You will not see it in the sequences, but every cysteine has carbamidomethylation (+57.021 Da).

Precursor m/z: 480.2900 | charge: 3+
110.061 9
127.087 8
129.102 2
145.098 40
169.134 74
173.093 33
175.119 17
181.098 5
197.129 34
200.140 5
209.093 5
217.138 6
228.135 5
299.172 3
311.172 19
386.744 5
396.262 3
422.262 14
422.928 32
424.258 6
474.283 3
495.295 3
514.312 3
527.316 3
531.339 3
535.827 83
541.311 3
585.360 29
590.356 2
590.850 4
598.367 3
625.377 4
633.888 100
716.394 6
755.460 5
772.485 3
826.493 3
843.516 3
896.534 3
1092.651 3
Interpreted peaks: a2+ 145.098, internal-PV-CO 169.134, b2+ 173.093, y1+ 175.119, internal-PV 197.129, internal-NL-CO 200.140, internal-NL 228.135, internal-NLA 299.172, internal-PVN 311.172, y7++ 386.744, y8++ 422.262, y12+++ 422.928, internal-PVNL 424.258, parent-H2O+++ 474.283, internal-PVNLA 495.295, y4-NH3+ 514.312, y10-NH3++ 527.316, y4+ 531.339, y10++ 535.827, y11++ 585.360, y12-NH3++ 625.377, y12++ 633.888, y7-NH3+ 755.460, y7+ 772.485, y8-NH3+ 826.493, y8+ 843.516
Best hit: ATPVNLAGLATVRR [firm]
Intensity explained: 90%
Cleavages seen: 7 of 13
Organism: Homo sapiens
Neutral mass: 1437.848 Da
Residues the ladder does not order: A1-T2, N5-L6, G8-A10, T11-R13

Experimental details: Biological source: Homo sapiens. The proteins had been digested by trypsin. MS/MS fragmentation: HCD.